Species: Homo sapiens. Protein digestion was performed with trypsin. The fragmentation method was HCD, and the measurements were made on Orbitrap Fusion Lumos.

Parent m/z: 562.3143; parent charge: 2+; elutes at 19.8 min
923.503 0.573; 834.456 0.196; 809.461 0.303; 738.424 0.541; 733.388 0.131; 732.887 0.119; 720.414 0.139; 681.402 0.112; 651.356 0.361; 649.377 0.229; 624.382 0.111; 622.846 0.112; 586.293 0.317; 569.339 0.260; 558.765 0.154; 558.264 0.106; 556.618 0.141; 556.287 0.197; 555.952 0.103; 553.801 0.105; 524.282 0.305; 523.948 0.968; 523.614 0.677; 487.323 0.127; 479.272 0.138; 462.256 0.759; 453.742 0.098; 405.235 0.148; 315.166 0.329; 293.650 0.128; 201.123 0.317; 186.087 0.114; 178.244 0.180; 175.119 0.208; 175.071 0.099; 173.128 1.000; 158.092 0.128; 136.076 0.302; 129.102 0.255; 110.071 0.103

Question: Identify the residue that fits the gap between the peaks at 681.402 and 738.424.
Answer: The interval measures 57.022 and matches glycine (G), residue mass 57.021.

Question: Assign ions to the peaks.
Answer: 173.13 a(2), 462.26 y(10) 2+, 923.50 y(10), 738.42 y(8), 315.17 b(3), 201.12 b(2), 809.46 y(9), 405.24 y(9) 2+, 158.09 NA-CO internal, 487.32 y(5), 186.09 NA internal, 681.40 y(7), 624.38 y(6), 553.80 p-NH3 2+, 110.07 H immonium, 453.74 y(10)-NH3 2+

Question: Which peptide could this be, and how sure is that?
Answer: SINAGGHKVGLA (very strong)